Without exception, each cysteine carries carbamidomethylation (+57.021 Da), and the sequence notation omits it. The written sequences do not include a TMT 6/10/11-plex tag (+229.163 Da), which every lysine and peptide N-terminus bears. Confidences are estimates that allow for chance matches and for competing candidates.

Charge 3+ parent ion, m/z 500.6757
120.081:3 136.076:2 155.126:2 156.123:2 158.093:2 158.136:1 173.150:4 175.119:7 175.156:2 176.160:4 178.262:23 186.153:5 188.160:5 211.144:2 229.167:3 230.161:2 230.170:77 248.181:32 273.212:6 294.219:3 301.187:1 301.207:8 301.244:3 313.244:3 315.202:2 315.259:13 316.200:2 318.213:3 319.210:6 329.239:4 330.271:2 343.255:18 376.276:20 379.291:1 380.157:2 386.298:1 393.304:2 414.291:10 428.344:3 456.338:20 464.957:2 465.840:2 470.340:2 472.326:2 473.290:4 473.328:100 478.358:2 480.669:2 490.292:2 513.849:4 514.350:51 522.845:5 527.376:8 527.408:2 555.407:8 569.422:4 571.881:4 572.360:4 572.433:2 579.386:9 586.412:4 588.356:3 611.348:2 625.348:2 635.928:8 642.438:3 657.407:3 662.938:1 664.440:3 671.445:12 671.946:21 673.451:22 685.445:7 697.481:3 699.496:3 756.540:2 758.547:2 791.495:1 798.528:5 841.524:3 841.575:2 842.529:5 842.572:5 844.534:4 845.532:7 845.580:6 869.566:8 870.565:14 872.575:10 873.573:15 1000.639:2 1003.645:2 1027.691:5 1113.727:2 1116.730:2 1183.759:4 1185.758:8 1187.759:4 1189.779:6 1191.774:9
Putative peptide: LLVKDPK - 99%
Intensity explained: 46%; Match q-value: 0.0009
Ions assigned:
473.328,y2
230.170,intact tag
514.350,b5++
456.338,b2
376.276,y1
343.255,b1
315.259,a1
579.386,y6++
555.407,b3
685.445,internal LVKD
1027.691,b5
522.845,y5++
572.360,internal VKD
588.356,y3
428.344,a2
527.408,a3

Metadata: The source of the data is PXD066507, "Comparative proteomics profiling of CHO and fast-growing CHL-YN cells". Source organism: Cricetulus griseus. RIPA lysis, DTT/iodoacetamide, SP3 cleanup, on-bead trypsin digestion, TMT10plex labelling, pooling, basic reversed-phase fractionation into 24 fractions; nanoLC C18 90 min gradient, Orbitrap Fusion Lumos, data-dependent top-15 HCD MS2. Sample details: tmt channels: CHO-K1-IgG cells, CHL-YN-IgG cells, lung tissue (triplicates); fraction: 23. Cleavage enzyme: trypsin. Acquisition: HCD on Orbitrap Fusion Lumos.